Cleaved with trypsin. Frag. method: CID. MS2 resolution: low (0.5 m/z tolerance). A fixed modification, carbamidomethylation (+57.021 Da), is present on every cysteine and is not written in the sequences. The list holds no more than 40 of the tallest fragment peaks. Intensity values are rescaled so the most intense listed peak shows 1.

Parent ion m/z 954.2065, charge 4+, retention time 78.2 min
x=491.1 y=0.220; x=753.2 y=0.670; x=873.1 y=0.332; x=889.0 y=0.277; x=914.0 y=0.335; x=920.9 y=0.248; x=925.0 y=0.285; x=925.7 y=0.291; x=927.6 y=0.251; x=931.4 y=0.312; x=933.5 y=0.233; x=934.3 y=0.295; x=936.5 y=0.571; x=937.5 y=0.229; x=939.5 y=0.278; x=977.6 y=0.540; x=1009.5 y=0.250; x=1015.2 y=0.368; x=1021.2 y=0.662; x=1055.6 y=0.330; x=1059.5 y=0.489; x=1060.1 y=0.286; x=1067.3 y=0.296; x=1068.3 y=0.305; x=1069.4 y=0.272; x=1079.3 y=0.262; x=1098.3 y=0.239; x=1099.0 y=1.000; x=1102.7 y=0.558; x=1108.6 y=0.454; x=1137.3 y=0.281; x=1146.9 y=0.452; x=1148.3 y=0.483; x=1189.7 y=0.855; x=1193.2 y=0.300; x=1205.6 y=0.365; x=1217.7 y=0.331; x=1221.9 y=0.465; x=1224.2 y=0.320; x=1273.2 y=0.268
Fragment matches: 491.1 = y4, 753.2 = y6, 914.0 = b17^2, 1193.2 = b22^2, 1273.2 = b23^2, 925.7 = b25^3, 1108.6 = b30^3, 1146.9 = b31^3
Peptide call: NDKPVRAGQYDGLVELATICALCNDSSLDFNETK
Confidence: 90%
PTMs: only the fixed ones | Formula: C161H257N45O58S2 | Theoretical neutral mass: 3812.7986 Da | Bonds covered: 7 of 33 | Precursor neutral mass: 3812.797 Da